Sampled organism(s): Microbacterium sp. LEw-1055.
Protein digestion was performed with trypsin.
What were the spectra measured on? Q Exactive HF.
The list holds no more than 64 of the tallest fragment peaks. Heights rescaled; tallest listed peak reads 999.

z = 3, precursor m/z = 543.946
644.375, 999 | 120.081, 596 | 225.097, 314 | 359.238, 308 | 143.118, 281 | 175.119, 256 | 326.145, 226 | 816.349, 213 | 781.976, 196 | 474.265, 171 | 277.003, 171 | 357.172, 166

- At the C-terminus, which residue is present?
  Arginine [R].

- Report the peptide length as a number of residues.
  Residue count: 15.

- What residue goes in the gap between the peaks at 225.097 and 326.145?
  Difference 101.048, in line with threonine (T) (residue mass 101.048).

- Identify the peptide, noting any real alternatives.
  {"SHTLDFDAVGIDALR": "confident"}

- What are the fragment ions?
  y6 = 644.375, F immonium = 120.081, b2 = 225.097, y3 = 359.238, y1 = 175.119, b3 = 326.145, b7 = 816.349, y4 = 474.265